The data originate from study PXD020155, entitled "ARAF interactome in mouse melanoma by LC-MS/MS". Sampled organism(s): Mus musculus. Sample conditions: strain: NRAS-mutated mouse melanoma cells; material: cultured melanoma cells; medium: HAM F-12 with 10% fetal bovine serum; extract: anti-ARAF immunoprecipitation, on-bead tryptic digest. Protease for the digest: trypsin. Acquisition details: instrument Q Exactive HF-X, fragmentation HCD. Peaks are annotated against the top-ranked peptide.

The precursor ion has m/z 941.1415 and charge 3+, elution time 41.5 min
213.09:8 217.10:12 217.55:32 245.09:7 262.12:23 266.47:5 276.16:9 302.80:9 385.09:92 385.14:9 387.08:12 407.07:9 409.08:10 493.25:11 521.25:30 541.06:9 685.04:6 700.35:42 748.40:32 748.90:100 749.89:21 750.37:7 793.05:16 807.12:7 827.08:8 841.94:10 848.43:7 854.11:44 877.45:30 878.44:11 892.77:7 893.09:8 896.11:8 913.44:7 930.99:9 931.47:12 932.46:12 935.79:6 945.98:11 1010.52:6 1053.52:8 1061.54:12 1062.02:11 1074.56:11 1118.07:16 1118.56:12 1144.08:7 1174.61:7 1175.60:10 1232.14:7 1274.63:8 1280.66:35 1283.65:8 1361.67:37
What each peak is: 276.16 = y2 +EK, 700.35 = y6, 841.94 = y15^2+, 877.45 = y16^2+ +A, 945.98 = y17^2+ +H, 1010.52 = y18^2+ +E, 1074.56 = y19^2+ +K, 1118.07 = y20^2+ +S, 1174.61 = y21^2+ +L, 1232.14 = y22^2+ +D, 1280.66 = y23^2+ +P, 854.11 = y23^3+, 262.12 = b2 +FN, 931.47 = b8, 1061.54 = b19^2+, 245.09 = b2-17, 913.44 = b8-18
Leading candidate: FNPDLSKEHAPIRSSLNSQPPTEEK
Chance of being right: 0.90
Other possibilities: none
Mods: none
Monoisotopic mass: 2820.4042 Da
Precursor mass error: -0.6 ppm
Cleavages seen: 11 of 24
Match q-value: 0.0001